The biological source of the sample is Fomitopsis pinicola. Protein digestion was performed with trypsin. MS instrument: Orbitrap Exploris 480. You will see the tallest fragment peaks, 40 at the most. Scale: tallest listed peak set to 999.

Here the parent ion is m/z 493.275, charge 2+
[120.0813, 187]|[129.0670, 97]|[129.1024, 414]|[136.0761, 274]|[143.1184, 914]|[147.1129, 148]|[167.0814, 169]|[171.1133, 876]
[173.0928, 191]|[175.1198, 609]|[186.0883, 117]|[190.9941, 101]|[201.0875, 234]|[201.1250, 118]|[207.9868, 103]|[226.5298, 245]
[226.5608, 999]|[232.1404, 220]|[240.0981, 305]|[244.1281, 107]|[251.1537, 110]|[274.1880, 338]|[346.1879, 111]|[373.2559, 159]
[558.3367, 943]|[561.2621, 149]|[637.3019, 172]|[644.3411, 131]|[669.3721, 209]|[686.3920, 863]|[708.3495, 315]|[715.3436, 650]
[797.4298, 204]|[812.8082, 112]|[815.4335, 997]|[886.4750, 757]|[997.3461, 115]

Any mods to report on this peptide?
No reportable modification.

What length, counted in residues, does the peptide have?
9 residues long.

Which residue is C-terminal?
Residue: arginine (R).

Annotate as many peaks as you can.
175.1198: y1+ +R, 274.1880: y2+ +V, 373.2559: y3+ +V, 558.3367: y5+ +GQ, 686.3920: y6+ +Q, 815.4335: y7+ +E, 886.4750: y8+ +A, 171.1133: b2+ +VA, 669.3721: y6-NH3+, 797.4298: y7-H2O+, 143.1184: a2+, 173.0928: int(AE-CO), 186.0883: int(QG), 201.0875: int(AE)

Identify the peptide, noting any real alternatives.
VAEQGQVVR
Assignment confidence: 0.99

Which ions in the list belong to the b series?
b2.